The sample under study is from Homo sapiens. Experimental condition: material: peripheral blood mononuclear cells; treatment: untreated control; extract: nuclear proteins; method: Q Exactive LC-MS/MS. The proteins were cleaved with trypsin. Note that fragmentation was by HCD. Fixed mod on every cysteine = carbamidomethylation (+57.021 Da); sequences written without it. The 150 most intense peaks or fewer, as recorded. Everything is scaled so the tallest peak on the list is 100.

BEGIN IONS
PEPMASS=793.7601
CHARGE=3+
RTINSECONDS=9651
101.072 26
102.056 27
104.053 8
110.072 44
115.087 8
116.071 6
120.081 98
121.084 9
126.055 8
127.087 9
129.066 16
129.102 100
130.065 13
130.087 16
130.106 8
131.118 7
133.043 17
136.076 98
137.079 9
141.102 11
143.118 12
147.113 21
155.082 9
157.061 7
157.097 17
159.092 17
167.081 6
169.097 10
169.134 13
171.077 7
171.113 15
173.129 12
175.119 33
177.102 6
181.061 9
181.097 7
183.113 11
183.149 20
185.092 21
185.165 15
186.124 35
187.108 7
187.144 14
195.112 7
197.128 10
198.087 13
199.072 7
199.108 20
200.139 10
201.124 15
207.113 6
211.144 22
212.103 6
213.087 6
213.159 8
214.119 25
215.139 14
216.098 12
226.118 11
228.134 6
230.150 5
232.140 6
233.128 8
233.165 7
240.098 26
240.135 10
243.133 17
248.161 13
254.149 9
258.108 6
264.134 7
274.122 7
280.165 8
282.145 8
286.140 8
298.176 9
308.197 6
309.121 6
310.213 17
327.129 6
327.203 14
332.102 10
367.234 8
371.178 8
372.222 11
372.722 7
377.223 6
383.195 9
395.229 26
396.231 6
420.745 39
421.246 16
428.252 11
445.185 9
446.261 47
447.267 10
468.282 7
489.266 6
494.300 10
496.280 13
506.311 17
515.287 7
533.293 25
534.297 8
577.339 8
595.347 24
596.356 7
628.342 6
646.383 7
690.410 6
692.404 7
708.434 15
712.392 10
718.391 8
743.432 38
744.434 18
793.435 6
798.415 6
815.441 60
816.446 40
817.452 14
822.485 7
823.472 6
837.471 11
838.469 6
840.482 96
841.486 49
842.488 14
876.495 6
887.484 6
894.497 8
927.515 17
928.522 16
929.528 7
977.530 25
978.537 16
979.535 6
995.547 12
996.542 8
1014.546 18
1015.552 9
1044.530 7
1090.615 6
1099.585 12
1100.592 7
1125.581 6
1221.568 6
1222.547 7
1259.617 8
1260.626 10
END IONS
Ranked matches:
- TPSPLVLEGTIEQSSPPLSPTTK (near certain, 99%)
Modifications: none | Chemical formula: C105H175N25O37 | Monoisotopic mass: 2378.2581 Da | Error: +0.2 ppm | Cleavages seen: 18 of 22 | Protein match: Lymphocyte-specific protein 1 (LSP1, P33241) | Observed mass: 2378.258 Da
Marked peaks:
147.11 → y1
248.16 → y2
446.26 → y4
533.29 → y5
646.38 → y6
743.43 → y7
372.22 → y7++
840.48 → y8
420.75 → y8++
927.52 → y9
1014.55 → y10
199.11 → b2
286.14 → b3
383.20 → b4
496.28 → b5
595.35 → b6
708.43 → b7
837.47 → b8
894.50 → b9
995.55 → b10
129.10 → y1-H2O
130.09 → y1-NH3
230.15 → y2-H2O
116.07 → y2-NH3++
428.25 → y4-H2O
515.29 → y5-H2O
1125.58 → y11-NH3
181.10 → b2-H2O
577.34 → b6-H2O
977.53 → b10-H2O
1090.62 → b11-H2O
171.11 → a2
468.28 → a5
264.13 → internal-PSP-H2O
280.17 → internal-SPL-H2O
282.15 → internal-PSP
298.18 → internal-SPL
308.20 → internal-PPL
310.21 → internal-PLV
395.23 → internal-PSPL
494.30 → internal-PSPLV
101.07 → Q immonium
102.06 → E immonium
130.11 → y1-H2O M+1
372.72 → y7++ M+1
396.23 → internal-PSPL M+1
421.25 → y8++ M+1
447.27 → y4 M+1
534.30 → y5 M+1
744.43 → y7 M+1
838.47 → b8 M+1
841.49 → y8 M+1
842.49 → y8 M+2
928.52 → y9 M+1
929.53 → y9 M+2
978.54 → b10-H2O M+1
979.54 → b10-H2O M+2
996.54 → b10 M+1
1015.55 → y10 M+1